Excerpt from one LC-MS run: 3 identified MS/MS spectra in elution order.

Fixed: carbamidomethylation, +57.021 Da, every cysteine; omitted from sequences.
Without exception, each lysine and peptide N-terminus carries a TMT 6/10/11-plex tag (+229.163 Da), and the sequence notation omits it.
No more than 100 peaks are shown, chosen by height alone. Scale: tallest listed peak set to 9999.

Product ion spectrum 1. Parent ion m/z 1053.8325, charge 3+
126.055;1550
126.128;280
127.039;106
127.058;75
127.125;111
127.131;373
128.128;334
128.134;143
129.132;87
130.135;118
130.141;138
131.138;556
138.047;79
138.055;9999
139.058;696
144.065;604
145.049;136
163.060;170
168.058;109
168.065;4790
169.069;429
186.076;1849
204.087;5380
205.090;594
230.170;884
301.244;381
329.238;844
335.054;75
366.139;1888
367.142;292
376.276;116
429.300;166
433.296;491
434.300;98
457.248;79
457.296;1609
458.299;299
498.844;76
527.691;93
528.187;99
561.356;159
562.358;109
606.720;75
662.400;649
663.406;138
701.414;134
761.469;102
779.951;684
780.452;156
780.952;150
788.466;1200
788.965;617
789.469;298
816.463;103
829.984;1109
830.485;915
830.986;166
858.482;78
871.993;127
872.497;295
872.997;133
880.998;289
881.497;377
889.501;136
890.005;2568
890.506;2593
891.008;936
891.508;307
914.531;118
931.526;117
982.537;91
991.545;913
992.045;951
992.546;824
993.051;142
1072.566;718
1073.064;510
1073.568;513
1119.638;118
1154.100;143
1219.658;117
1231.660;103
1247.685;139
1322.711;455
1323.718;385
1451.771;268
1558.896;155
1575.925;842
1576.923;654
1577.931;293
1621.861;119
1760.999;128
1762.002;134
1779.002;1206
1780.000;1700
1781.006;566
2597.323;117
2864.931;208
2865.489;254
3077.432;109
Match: VQPFN(+1581.56)VTQGK at M+2 (90%)
Interpreted peaks:
| m/z | ion |
|---|---|
| 138.055 | HexNAc fragment |
| 204.087 | HexNAc |
| 168.065 | HexNAc-2H2O |
| 890.506 | Y1^2+i |
| 890.005 | Y1^2 |
| 366.139 | HexHexNAc |
| 186.076 | HexNAc-H2O |
| 1780.000 | Y1+i |
| 457.296 | b2 |
| 1779.002 | Y1 |
| 788.466 | Y0^2 |
| 992.045 | Y2^2+i |
| 891.008 | Y1^2+2i |
| 991.545 | Y2^2 |
| 230.170 | tag ion |
| 329.238 | b1 |
| 1575.925 | Y0 |
| 992.546 | Y2^2+2i |
| 1072.566 | Y3^2 |
| 139.058 | HexNAc fragment+i |
| 1576.923 | Y0+i |
| 662.400 | y4 |
| 788.965 | Y0^2+i |
| 144.065 | HexNAc fragment |
| 205.090 | HexNAc+i |
| 1781.006 | Y1+2i |
| 131.138 | reporter ion |
| 1073.568 | Y3^2+2i |
| 1073.064 | Y3^2+i |
| 433.296 | y2 |
| 169.069 | HexNAc-2H2O+i |
| 301.244 | a1 |
| 127.131 | reporter ion |
| 128.128 | reporter ion |
| 891.508 | Y1^2+3i |
| 458.299 | b2+i |
| 789.469 | Y0^2+2i |
| 1577.931 | Y0+2i |
| 367.142 | HexHexNAc+i |
| 126.128 | reporter ion |
| 429.300 | a2 |
| 561.356 | y3 |
| 128.134 | reporter ion |
| 993.051 | Y2^2+3i |
| 1247.685 | y9 |
| 663.406 | y4+i |
| 130.141 | reporter ion |
| 701.414 | b4 |
| 1119.638 | y8 |
| 130.135 | reporter ion |
| 914.531 | b6 |
| 376.276 | y1 |
| 127.125 | reporter ion |
| 562.358 | y3+i |
| 761.469 | y5 |
| 434.300 | y2+i |
| 129.132 | reporter ion |

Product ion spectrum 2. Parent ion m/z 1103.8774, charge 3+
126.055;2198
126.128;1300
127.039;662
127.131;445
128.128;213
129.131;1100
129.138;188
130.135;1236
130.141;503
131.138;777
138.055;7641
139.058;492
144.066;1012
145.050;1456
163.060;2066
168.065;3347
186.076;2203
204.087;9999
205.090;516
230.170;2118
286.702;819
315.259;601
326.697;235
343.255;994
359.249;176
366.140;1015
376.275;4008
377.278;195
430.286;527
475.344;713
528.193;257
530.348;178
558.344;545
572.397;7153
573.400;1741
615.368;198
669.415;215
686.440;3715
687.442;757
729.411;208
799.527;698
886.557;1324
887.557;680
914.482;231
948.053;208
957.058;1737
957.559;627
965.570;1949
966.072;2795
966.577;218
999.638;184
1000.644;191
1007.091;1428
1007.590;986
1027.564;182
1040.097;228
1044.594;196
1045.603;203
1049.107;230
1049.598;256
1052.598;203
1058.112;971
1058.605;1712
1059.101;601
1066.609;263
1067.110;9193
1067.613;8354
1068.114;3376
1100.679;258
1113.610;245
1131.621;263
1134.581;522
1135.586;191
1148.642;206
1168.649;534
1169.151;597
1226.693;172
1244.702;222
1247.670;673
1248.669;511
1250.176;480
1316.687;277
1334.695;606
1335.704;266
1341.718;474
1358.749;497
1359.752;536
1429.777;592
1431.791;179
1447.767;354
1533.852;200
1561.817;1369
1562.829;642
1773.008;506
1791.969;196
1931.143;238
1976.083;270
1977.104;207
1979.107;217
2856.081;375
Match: LSQGN(+1378.48)TTLSINPVK at M+1 (90%)
Interpreted peaks:
| m/z | ion |
|---|---|
| 204.087 | HexNAc |
| 1067.110 | Y1^2 |
| 1067.613 | Y1^2+i |
| 138.055 | HexNAc fragment |
| 572.397 | y3 |
| 376.275 | y1 |
| 686.440 | y4 |
| 1068.114 | Y1^2+2i |
| 168.065 | HexNAc-2H2O |
| 966.072 | Y0^2+i |
| 186.076 | HexNAc-H2O |
| 230.170 | tag ion |
| 965.570 | Y0^2 |
| 573.400 | y3+i |
| 886.557 | y6 |
| 126.128 | reporter ion |
| 130.135 | reporter ion |
| 129.131 | reporter ion |
| 366.140 | HexHexNAc |
| 144.066 | HexNAc fragment |
| 343.255 | b1 |
| 286.702 | y3^2 |
| 131.138 | reporter ion |
| 687.442 | y4+i |
| 475.344 | y2 |
| 799.527 | y5 |
| 887.557 | y6+i |
| 315.259 | a1 |
| 1169.151 | Y2^2+i |
| 558.344 | b3 |
| 1359.752 | b11+i |
| 1168.649 | Y2^2 |
| 430.286 | b2 |
| 205.090 | HexNAc+i |
| 130.141 | reporter ion |
| 1358.749 | b11 |
| 139.058 | HexNAc fragment+i |
| 1341.718 | b11-17 |
| 127.131 | reporter ion |
| 1131.621 | b9 |
| 1100.679 | y8 |
| 528.193 | Hex2HexNAc |
| 1113.610 | b9-18 |
| 914.482 | b7-17 |
| 1244.702 | b10 |
| 966.577 | Y0^2+2i |
| 669.415 | y4-17 |
| 128.128 | reporter ion |
| 729.411 | b5 |
| 1045.603 | b8+i |
| 615.368 | b4 |
| 1044.594 | b8 |
| 377.278 | y1+i |
| 1000.644 | y7+i |
| 129.138 | reporter ion |
| 999.638 | y7 |
| 1027.564 | b8-17 |
| 530.348 | a3 |
| 359.249 | y1-17 |
| 1226.693 | b10-18 |

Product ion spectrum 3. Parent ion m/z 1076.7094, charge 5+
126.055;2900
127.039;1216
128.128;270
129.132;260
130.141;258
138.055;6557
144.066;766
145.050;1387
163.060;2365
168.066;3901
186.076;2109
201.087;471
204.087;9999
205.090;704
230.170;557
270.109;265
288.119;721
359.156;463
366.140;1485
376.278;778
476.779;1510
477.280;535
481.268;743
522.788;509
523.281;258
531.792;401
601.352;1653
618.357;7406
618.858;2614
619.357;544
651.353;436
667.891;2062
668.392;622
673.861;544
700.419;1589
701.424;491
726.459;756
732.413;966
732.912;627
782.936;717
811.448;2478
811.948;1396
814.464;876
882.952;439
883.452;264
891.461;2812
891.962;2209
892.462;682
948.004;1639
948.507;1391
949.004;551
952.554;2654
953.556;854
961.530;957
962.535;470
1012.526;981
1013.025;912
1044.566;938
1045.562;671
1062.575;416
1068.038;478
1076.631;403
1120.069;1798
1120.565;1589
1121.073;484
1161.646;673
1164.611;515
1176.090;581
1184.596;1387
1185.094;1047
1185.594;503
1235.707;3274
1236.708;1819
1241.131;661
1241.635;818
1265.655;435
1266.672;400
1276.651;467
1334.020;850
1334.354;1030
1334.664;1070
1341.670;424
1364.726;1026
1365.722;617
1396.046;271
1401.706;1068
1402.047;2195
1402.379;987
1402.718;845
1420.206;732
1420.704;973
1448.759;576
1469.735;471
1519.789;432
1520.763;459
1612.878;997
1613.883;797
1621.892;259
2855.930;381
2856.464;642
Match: SLGNVN(+1378.48)FTVSAEALESQELCGTEVPSVPEHGRK at M+1 (90%)
Interpreted peaks:
| m/z | ion |
|---|---|
| 204.087 | HexNAc |
| 618.357 | y9^2 |
| 138.055 | HexNAc fragment |
| 168.066 | HexNAc-2H2O |
| 1235.707 | y9 |
| 891.461 | y14^2 |
| 952.554 | y6 |
| 618.858 | y9^2+i |
| 811.448 | y13^2 |
| 891.962 | y14^2+i |
| 1402.047 | Y1^3+i |
| 186.076 | HexNAc-H2O |
| 667.891 | y10^2 |
| 1236.708 | y9+i |
| 1120.069 | y18^2 |
| 601.352 | b4 |
| 948.004 | y15^2 |
| 700.419 | b5 |
| 1120.565 | y18^2+i |
| 476.779 | y6^2 |
| 366.140 | HexHexNAc |
| 811.948 | y13^2+i |
| 948.507 | y15^2+i |
| 1184.596 | y19^2 |
| 1401.706 | Y1^3 |
| 1185.094 | y19^2+i |
| 1334.354 | Y0^3+i |
| 1402.379 | Y1^3+2i |
| 1012.526 | y16^2 |
| 1420.704 | y24^2+i |
| 732.413 | y11^2 |
| 961.530 | b7 |
| 1044.566 | b8-18 |
| 1013.025 | y16^2+i |
| 814.464 | b6 |
| 953.556 | y6+i |
| 1334.020 | Y0^3 |
| 1402.718 | Y1^3+3i |
| 1241.635 | y20^2+i |
| 376.278 | y1 |
| 144.066 | HexNAc fragment |
| 726.459 | y4 |
| 1420.206 | y24^2 |
| 288.119 | int SAE |
| 782.936 | y12^2 |
| 205.090 | HexNAc+i |
| 892.462 | y14^2+2i |
| 1161.646 | b9 |
| 1045.562 | b8-18+i |
| 1241.131 | y20^2 |
| 732.912 | y11^2+i |
| 668.392 | y10^2+i |
| 1448.759 | b12 |
| 230.170 | tag ion |
| 949.004 | y15^2+2i |
| 619.357 | y9^2+2i |
| 477.280 | y6^2+i |
| 1185.594 | y19^2+2i |
| 701.424 | b5+i |
| 1121.073 | y18^2+2i |
| 1068.038 | y17-17^2 |
| 201.087 | int AE |
| 1469.735 | y25^2 |
| 962.535 | b7+i |
| 1276.651 | y21^2 |
| 359.156 | int SAEA |
| 882.952 | y14-17^2 |
| 1519.789 | b13 |
| 1062.575 | b8 |
| 128.128 | reporter ion |
| 270.109 | int SAE-18 |
| 883.452 | y14-17^2+i |
| 129.132 | reporter ion |
| 1621.892 | y13 |
| 130.141 | reporter ion |

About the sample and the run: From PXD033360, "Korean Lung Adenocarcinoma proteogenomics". Species of origin: Homo sapiens. Recorded for this sample: material: lung tissue; clinical group: never-smoker lung adenocarcinoma without EGFR or ALK alteration; extract: tryptic peptides, high-pH reversed-phase fraction, global proteome; fraction: 8. The peptides result from digestion with trypsin. Fragmentation by HCD; spectra measured on Q Exactive.